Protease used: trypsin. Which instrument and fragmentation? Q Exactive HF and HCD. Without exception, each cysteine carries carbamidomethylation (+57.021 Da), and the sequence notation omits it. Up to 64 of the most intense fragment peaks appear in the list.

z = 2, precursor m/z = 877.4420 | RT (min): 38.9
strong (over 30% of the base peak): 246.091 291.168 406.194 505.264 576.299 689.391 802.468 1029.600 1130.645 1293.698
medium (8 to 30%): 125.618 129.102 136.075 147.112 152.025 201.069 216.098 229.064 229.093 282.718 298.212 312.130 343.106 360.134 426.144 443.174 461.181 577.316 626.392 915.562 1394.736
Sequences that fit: {"MNNTYTNILIAVDGSK": 0.99}
Mods: none
Elemental formula: C75H124N20O26S
Monoisotopic mass: 1752.8716 Da
Error: -1.2 ppm
Bonds covered: 13 of 15
Precursor neutral mass: 1752.869 Da
Residues the ladder does not order: M1-N2, G14-S15
Ions assigned: y6 (576.299), y8 (802.468), y11 (1130.645), y12 (1293.698), y7 (689.391), b2 (246.091), y10 (1029.600), y4 (406.194), y5 (505.264), y3 (291.168), y9 (915.562), b4-H2O (443.174), b3 (360.134), imm(Y) (136.075), y13 (1394.736), internal NN (229.093), b2-NH3 (229.064), y1 (147.112), internal NT (216.098), b4 (461.181), b3-NH3 (343.106), y1-H2O (129.102), internal LIA (298.212)